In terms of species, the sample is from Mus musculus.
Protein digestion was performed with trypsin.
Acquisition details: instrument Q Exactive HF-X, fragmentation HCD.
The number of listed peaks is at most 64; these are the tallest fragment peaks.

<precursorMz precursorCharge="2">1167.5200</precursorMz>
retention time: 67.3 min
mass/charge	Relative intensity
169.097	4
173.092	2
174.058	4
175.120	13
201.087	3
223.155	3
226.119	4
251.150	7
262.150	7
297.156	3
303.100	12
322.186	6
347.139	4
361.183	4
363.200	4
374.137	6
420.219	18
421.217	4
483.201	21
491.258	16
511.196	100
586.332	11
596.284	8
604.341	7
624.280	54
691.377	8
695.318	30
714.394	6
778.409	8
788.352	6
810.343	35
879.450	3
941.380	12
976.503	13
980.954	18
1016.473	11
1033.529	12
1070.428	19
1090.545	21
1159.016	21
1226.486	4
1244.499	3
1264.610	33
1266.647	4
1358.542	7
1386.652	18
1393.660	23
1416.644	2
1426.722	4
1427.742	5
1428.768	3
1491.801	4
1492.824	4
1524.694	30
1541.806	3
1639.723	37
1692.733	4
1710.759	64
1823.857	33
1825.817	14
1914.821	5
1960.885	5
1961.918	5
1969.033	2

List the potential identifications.
(+42.01)-MEAHLADMESSGGPTSSLAGTSR (confidence 99%)

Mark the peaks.
511.196 = b4, 1710.759 = y18, 624.280 = b5, 1639.723 = y17, 810.343 = b7, 1264.610 = y14, 1823.857 = y19, 695.318 = b6, 1524.694 = y16, 1393.660 = y15, 1159.016 = p-NH3++, 483.201 = a4, 1090.545 = y12, 1070.428 = b9, 420.219 = y4, 980.954 = y20++, 491.258 = y5, 976.503 = y10, 175.120 = y1, 303.100 = b2, 941.380 = b8, 1033.529 = y11, 1016.473 = y21++, 586.332 = y6-H2O, 691.377 = y7, 778.409 = y8, 596.284 = a5, 262.150 = y2, 251.150 = int(HL), 604.341 = y6, 1358.542 = b13, 322.186 = int(AHL), 374.137 = b3, 1960.885 = y20, 1914.821 = b19, 363.200 = y3, 174.058 = b1, 1226.486 = b11-H2O, 1692.733 = y18-H2O, 201.087 = int(EA), 223.155 = int(HL-CO), 879.450 = y9, 1244.499 = b11, 173.092 = int(EA-CO)

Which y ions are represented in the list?
y1, y2, y3, y4, y5, y6, y7, y8, y9, y10, y11, y12, y14, y15, y16, y17, y18, y19, y20 and y21.

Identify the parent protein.
Zinc finger MYM-type protein 5 (Zmym5, Q3U2E2), residues 1 to 23.

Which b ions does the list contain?
b1, b2, b3, b4, b5, b6, b7, b8, b9, b11, b13 and b19.

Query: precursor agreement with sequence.
The deviation from the calculated m/z of 1167.5205 is -0.4 ppm.